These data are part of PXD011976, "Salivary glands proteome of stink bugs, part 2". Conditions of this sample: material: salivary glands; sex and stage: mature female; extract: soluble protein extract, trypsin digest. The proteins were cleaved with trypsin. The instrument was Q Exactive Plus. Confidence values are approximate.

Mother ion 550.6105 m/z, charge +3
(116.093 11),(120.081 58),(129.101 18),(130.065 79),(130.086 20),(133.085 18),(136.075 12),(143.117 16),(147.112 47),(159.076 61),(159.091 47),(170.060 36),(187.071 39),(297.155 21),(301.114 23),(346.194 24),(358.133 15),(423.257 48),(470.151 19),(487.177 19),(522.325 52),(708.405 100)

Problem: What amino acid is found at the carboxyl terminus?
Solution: Lysine, symbol K.

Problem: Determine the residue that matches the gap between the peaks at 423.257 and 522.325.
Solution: The match is valine (V): gap 99.068, residue mass 99.068.

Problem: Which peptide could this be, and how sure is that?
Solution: DANGEIGDGLWVYIK, 99%

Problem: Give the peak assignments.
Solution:
129.101 → y1-H2O
130.086 → y1-NH3
136.075 → immonium Y
147.112 → y1
159.076 → a2
159.091 → immonium W
187.071 → b2
301.114 → b3
346.194 → y5-NH3++
358.133 → b4
423.257 → y3
470.151 → b5-NH3
487.177 → b5
522.325 → y4
708.405 → y5

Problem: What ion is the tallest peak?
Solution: The identity of the m/z 708.405 peak is y5: the last 5 residues (WVYIK), charge 1+.

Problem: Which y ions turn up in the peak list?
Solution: y1, y3, y4 and y5.

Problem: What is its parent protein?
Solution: Uncharacterized protein (NEZAVI_LOCUS6972, A0A9P0H7W1), residues 149 to 163.

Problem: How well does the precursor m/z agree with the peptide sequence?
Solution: Theoretical m/z 550.6105; mass error 0.0 ppm.